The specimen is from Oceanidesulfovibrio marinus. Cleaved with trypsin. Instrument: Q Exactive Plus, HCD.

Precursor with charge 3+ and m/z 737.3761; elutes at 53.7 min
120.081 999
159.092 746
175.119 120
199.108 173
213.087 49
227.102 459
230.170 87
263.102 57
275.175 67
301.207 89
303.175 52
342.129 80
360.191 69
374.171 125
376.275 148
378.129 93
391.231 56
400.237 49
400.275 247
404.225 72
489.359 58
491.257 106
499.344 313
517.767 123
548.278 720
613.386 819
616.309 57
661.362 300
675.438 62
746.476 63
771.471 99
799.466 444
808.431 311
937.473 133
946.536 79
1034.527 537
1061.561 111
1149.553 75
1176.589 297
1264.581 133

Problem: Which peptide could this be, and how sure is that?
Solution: (tmt)-AVVNWFDDPEFLGSTQR [0.99]

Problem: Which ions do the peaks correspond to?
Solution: {"F immonium": 120.081, "b4": 613.386, "W immonium": 159.092, "y5": 548.278, "y9": 1034.527, "int(PE)": 227.102, "b5": 799.466, "b3": 499.344, "y7": 808.431, "y6": 661.362, "b8": 1176.589, "b2": 400.275, "int(PE-CO)": 199.108, "y8": 937.473, "y11": 1264.581, "int(PEF)": 374.171, "y9++": 517.767, "y1": 175.119, "b7": 1061.561, "y4": 491.257, "a5": 771.471, "int(FDD)": 378.129, "b1": 301.207, "whole tag": 230.170, "int(DPE)": 342.129, "b6": 946.536, "y10": 1149.553, "y3": 404.225, "int(FD)": 263.102, "y2": 303.175, "int(DP)": 213.087}

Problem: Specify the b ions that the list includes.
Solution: b1, b2, b3, b4, b5, b6, b7 and b8.

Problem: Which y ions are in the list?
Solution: y1, y2, y3, y4, y5, y6, y7, y8, y9, y10 and y11.

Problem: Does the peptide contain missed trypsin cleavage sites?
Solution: No missed sites.